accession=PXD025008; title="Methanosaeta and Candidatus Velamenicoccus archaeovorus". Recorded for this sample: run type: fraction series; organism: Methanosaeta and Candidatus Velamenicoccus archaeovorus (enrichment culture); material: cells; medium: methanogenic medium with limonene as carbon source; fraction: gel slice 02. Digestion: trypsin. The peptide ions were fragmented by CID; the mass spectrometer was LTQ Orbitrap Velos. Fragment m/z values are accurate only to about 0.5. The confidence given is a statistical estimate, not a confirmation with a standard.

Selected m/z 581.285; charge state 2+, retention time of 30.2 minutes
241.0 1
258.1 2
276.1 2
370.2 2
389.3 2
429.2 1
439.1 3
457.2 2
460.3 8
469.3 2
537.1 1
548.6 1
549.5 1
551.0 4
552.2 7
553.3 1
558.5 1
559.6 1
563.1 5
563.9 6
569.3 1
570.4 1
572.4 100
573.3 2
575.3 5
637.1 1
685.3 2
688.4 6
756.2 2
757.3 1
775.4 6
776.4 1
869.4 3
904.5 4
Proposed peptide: QEESLDAIEK (prob. 0.99)
Chemical formula: C48H80N12O21 | Intensity explained: 75% | Cleavages seen: 7 of 9 | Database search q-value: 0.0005
Labelled peaks: y2 (276.1), y3 (389.3), y4 (460.3), y5 (575.3), y6 (688.4), y7 (775.4), y8 (904.5), b4-17 (457.2), b7-17 (756.2), b8-17 (869.4), p-18^2 (572.4), b7-17 isotope (757.3), y7 isotope (776.4)